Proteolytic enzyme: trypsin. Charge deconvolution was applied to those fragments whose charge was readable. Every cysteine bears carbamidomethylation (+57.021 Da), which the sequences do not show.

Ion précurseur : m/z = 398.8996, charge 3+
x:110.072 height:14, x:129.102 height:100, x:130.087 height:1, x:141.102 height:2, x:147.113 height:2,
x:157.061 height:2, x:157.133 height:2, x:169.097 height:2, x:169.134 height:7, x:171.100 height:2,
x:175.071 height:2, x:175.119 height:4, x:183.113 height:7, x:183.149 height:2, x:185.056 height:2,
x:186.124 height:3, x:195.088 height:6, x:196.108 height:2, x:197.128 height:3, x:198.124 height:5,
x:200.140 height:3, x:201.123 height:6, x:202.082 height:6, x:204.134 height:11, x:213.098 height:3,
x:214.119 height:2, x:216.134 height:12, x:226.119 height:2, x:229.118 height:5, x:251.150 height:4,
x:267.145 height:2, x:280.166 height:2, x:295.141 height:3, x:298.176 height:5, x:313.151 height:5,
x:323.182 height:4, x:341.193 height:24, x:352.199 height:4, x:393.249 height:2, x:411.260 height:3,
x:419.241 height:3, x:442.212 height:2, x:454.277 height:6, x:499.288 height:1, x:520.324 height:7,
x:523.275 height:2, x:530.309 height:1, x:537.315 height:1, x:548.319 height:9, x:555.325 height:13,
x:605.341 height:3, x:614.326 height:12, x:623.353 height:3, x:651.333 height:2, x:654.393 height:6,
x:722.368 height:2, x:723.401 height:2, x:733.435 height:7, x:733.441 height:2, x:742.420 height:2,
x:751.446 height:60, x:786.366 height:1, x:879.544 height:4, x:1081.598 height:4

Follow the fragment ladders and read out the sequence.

From precursor m/z 398.8996 and charge 3+, the neutral mass comes to 1193.677 Da.

y series, C-terminal end first, starting from the mass of water plus a proton (19.018):
y1 147.113: +128.095 = K
y2 204.134: +57.021 = G
y3 341.193: +137.059 = H
y4 454.277: +113.084 = L/I
y5 555.325: +101.048 = T
y6 654.393: +99.068 = V
y7 751.446: +97.053 = P
y8 879.544: +128.098 = K
y10 1081.598: +202.054 = a gap (could be D + S, in either order)
Last y -> MH+ (whole peptide): 113.09 = L/I

From these steps alone: L{202.054}KPVTLHGK. L = Leu or Ile.

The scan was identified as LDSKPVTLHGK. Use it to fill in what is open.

The gap of 202.054 is DS, calculated 202.059.
The whole peptide comes to 1193.677 Da, against 1193.677 measured.

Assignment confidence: 99%
Interpreted peaks: {"imm(H)": 110.07, "y1-H2O+": 129.10, "y1-NH3+": 130.09, "y1+": 147.11, "y3++": 171.10, "y2-H2O+": 186.12, "a2+": 201.12, "y2+": 204.13, "b2+": 229.12, "int(PVT-H2O)": 280.17, "int(PVT)": 298.18, "y3-H2O+": 323.18, "y3+": 341.19, "int(TLH)": 352.20, "int(PVTL)": 411.26, "b8-NH3++": 419.24, "y4+": 454.28, "y5-H2O+": 537.32, "int(PVTLH)": 548.32, "y5+": 555.33, "int(PVTLHG)": 605.34, "y6+": 654.39, "b7-H2O+": 723.40, "y7-H2O+": 733.44, "y7+": 751.45, "y8+": 879.54, "y10+": 1081.60}